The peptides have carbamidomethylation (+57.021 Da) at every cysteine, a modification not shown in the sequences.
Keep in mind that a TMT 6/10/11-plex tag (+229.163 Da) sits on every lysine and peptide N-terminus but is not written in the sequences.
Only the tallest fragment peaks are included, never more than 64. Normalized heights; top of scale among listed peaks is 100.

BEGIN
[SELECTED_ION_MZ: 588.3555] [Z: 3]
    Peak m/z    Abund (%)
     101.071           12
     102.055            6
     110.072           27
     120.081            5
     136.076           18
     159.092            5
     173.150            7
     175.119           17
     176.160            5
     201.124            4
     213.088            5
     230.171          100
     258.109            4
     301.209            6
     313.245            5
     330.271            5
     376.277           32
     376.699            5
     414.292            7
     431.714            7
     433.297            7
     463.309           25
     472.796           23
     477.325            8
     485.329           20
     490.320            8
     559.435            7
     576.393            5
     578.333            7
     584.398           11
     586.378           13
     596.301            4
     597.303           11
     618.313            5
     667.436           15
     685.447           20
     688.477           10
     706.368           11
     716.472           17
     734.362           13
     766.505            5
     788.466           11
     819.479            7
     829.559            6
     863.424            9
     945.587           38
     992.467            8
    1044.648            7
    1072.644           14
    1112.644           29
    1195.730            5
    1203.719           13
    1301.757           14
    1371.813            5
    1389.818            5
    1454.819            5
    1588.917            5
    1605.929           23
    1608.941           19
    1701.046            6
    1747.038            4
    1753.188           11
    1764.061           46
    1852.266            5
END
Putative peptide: KELDQLDSK
Chance of being right: 99%
PTMs: only the fixed ones; Elemental formula: C69[13C]12H138N15[15N]3O24; Calculated mass: 1762.0445 Da; Precursor mass error: +0.1 ppm; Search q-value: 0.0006; Protein's organism: Homo sapiens
Ions assigned: imm(Q) 101.071 | imm(E) 102.055 | intact tag 230.171 | y(1) 376.277 | y(2) 463.309 | b(4)++ 472.796 | a(1) 559.435 | y(3) 578.333 | a(2) 688.477 | b(2) 716.472 | y(5) 819.479 | b(3) 829.559 | a(5) 1044.648 | b(5) 1072.644

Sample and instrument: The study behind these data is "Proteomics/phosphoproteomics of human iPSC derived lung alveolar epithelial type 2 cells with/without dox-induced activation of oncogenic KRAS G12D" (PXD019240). The sample comes from Homo sapiens. Conditions of this sample: strain: iPSC line with NKX2-1 GFP and SFTPC tdTomato reporters; material: iPSC-derived alveolar epithelial type 2 cells; genotype: doxycycline-inducible KRAS G12D in AAVS1; extract: whole proteome; tmt mix: doxycycline vs vehicle. Enzyme: trypsin. Spectra were acquired on Q Exactive HF-X. Peaks come from MaxQuant's processed lists, in which most multiply charged fragments are given as 1+.